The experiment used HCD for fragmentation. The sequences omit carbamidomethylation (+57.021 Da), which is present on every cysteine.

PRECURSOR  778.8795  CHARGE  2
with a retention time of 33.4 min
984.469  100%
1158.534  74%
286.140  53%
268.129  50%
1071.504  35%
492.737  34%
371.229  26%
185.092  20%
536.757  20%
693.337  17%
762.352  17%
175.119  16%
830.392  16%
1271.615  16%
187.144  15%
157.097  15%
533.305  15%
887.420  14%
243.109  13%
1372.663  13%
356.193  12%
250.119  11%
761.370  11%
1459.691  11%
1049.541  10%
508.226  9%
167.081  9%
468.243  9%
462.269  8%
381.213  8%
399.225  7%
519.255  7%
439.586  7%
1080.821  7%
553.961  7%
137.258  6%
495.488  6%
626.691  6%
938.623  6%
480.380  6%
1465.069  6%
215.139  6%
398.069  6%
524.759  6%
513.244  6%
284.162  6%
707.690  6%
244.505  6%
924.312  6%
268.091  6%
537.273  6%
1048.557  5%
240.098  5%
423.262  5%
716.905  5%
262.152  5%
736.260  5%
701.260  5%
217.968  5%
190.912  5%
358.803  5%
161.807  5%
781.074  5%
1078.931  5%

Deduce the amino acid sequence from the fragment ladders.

Precursor m/z 778.8795, charge 2+, neutral mass 1555.744 Da.

y series, read from the C-terminus, starting from water plus a proton (19.018):
y1 175.119: +156.101 = R
y2 262.152: +87.033 = S
y4 462.269: +200.117 = a gap consistent with L/I + S, or T + V
y5 533.305: +71.036 = A
y6 693.337: +160.032 = C(+57.02)
y7 830.392: +137.055 = H
y8 887.420: +57.028 = G
y9 984.469: +97.049 = P
y10 1071.504: +87.035 = S
y11 1158.534: +87.030 = S
y12 1271.615: +113.081 = L/I
y13 1372.663: +101.048 = T
y14 1459.691: +87.028 = S
Gap from the last y ion to MH+: 97.06 = P

b series read N-terminus first; origin at a proton (1.007):
b2 185.092: +184.085 = a gap consistent with P + S
b3 286.140: +101.048 = T
b4 399.225: +113.085 = L/I

Result: PSTLSSPGHCA(200.117 Da)SR, incomplete where a mass is shown. L is written for L/I.

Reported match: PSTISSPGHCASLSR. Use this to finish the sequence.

SL accounts for the 200.117 gap (calc. 200.116).
Total: 1555.741 Da calculated, 1555.744 Da from the precursor.

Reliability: firm
Annotated peaks: a2 = 157.097 | b2-H2O = 167.081 | y1 = 175.119 | b2 = 185.092 | int(TI-CO) = 187.144 | int(TI) = 215.139 | y2 = 262.152 | b3-H2O = 268.129 | b3 = 286.140 | a4 = 371.229 | b4-H2O = 381.213 | b4 = 399.225 | y4 = 462.269 | b5-H2O = 468.243 | y9^2 = 492.737 | y5 = 533.305 | y6 = 693.337 | y7 = 830.392 | y8 = 887.420 | y9 = 984.469 | y10 = 1071.504 | y11 = 1158.534 | y12 = 1271.615 | y13 = 1372.663 | y14 = 1459.691